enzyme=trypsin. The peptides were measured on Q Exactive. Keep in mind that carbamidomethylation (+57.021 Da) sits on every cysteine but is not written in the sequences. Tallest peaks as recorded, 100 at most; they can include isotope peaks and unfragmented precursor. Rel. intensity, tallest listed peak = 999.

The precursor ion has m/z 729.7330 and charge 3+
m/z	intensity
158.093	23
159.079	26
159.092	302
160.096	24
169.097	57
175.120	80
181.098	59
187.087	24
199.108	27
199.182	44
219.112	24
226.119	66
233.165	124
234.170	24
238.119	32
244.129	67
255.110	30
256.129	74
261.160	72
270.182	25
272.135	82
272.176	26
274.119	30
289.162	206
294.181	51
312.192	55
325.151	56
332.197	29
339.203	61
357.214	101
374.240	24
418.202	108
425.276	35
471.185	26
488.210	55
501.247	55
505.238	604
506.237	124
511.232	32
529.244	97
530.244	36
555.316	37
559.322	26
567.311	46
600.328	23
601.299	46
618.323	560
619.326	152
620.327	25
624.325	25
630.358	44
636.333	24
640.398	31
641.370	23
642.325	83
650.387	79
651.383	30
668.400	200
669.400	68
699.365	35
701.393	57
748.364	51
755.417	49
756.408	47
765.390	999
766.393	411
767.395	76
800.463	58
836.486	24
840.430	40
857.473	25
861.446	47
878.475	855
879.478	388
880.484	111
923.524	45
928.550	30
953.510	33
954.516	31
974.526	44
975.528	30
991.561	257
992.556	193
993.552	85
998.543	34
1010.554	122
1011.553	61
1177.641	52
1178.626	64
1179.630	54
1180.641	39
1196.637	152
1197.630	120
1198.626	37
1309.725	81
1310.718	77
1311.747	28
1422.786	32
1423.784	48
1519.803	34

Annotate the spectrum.
y1 +R = 175.120 | y2 +N = 289.162 | y3 +E = 418.202 | y4 +S = 505.238 | y5 +I = 618.323 | y6 +F = 765.390 | y7 +L = 878.475 | y8 +I = 991.561 | y9 +W = 1177.641 | y13 = 1519.803 | b2 +DK = 244.129 | b3 +L = 357.214 | b5 +PT = 555.316 | b6 +L = 668.400 | b8 +PA = 836.486 | b9 +S = 923.524 | b10 +S = 1010.554 | b11 +W = 1196.637 | b12 +I = 1309.725 | y1-NH3 = 158.093 | y2-NH3 = 272.135 | y4-NH3 = 488.210 | y5-NH3 = 601.299 | y6-NH3 = 748.364 | y7-NH3 = 861.446 | y8-NH3 = 974.526 | y10-NH3++ = 624.325 | b2-H2O = 226.119 | b3-H2O = 339.203 | b6-H2O = 650.387 | b11-H2O = 1178.626 | PA internal = 169.097 | PT-H2O internal = 181.098 | PT internal = 199.108 | LF-CO internal = 233.165 | PAS-H2O internal = 238.119 | PAS internal = 256.129 | LF internal = 261.160 | SW internal = 274.119 | LPT-H2O internal = 294.181 | LPT internal = 312.192 | LPTL internal = 425.276 | PASSW internal = 529.244 | PASSWI internal = 642.325 | immonium W = 159.092 | immonium W iso1 = 160.096 | LF-CO internal iso1 = 234.170 | y4 iso1 = 506.237 | PASSW internal iso1 = 530.244 | y5 iso1 = 619.326 | y5 iso2 = 620.327 | b6 iso1 = 669.400 | y6 iso1 = 766.393 | y6 iso2 = 767.395 | y7 iso1 = 879.478 | y7 iso2 = 880.484 | y8-NH3 iso1 = 975.528 | y8 iso1 = 992.556 | y8 iso2 = 993.552 | b10 iso1 = 1011.553 | b11-H2O iso1 = 1179.630 | b11-H2O iso2 = 1180.641 | b11 iso1 = 1197.630 | b11 iso2 = 1198.626 | b12 iso1 = 1310.718

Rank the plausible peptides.
1. DKLPTLPASSWILFISENR [high]
Looks chimeric with: FAIPAINVTSSSTVVAALEAAR/3 at m/z 730.07, with b2 = 219.112 | b3 = 332.197 | y5 = 559.322 | y6 = 630.358 | y7 = 701.393 | y8 = 800.463